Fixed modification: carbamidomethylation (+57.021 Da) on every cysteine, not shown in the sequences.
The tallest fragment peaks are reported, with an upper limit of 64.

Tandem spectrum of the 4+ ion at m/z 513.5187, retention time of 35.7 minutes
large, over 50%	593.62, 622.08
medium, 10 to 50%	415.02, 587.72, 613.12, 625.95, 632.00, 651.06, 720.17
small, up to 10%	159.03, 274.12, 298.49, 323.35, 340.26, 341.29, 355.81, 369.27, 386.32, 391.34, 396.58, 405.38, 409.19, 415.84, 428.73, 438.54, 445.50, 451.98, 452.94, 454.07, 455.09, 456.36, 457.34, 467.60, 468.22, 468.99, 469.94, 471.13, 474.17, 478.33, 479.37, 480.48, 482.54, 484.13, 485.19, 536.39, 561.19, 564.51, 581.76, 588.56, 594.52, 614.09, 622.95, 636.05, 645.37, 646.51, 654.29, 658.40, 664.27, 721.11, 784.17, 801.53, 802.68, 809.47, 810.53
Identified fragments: 645.37 y5, 622.08 y10^2+, 415.02 y10^3+, 720.17 y12^2+ +PV, 593.62 y15^3+ +PNK, 632.00 y16^3+ +D, 651.06 y17^3+ +G, 274.12 b3 +TGD, 485.19 b5 +PN, 809.47 b8 +KPV, 625.95 b12^2+, 468.22 b5-NH3, 646.51 y5 13C, 810.53 b8 13C
Peptide: TGDPNKPVPQDTK[Formyl]FIHTK, fair; else TGDPNKPVPQDT[Formyl]KFIHTK, speculative
Neutral mass: 2050.046 Da

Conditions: Species in the dataset: Mus musculus and Rattus norvegicus. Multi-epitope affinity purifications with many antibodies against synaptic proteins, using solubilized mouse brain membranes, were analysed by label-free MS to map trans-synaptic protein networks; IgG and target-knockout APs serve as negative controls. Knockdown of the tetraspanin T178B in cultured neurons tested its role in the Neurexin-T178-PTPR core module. Sample details: material: brain membrane fraction; treatment: affinity purification with anti-NLGN3; method: Orbitrap Elite, CID top10. The proteins underwent trypsin digestion. Fragmentation used: CID. Low-resolution MS/MS; allow 0.5 m/z on fragment masses.